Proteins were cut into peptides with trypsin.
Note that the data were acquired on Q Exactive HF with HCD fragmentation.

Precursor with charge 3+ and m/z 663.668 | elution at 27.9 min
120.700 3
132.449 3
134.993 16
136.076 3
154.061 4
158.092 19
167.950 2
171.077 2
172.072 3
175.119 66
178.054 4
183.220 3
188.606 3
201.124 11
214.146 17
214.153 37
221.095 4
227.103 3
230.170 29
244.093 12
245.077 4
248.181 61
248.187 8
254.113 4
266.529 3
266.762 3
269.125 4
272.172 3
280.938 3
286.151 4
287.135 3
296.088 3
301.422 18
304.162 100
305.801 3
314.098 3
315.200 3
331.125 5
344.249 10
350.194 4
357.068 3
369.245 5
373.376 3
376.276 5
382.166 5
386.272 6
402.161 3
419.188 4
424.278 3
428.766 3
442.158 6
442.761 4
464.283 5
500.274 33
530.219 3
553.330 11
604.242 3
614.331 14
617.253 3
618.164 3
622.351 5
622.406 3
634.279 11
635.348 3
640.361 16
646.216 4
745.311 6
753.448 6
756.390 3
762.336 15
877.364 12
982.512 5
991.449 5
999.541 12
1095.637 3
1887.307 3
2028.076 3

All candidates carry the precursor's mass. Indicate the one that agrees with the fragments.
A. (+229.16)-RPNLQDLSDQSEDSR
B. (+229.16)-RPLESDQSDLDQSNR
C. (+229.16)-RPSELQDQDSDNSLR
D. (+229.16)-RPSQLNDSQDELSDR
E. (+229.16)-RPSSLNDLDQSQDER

Candidate E: (+229.16)-RPSSLNDLDQSQDER. Number of matched b and y ions: 2 for A, 2 for B, 2 for C, 2 for D and 11 for E.

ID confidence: almost certain, 99%
Explained peaks:
- y1-NH3, 158.092
- y1, 175.119
- SL internal, 201.124
- tag ion, 230.170
- DQ internal, 244.093
- DE internal, 245.077
- y2-H2O, 286.151
- y2-NH3, 287.135
- y2, 304.162
- DQS internal, 331.125
- b1, 386.272
- y3-NH3, 402.161
- y3, 419.188
- b6^2+, 442.761
- b7^2+, 500.274
- y4-NH3, 530.219
- b3-NH3, 553.330
- b9^2+, 614.331
- y5-NH3, 617.253
- y5, 634.279
- b4-NH3, 640.361
- y6-NH3, 745.311
- b5-NH3, 753.448
- y6, 762.336
- y7, 877.364
- b7-NH3, 982.512
- b7, 999.541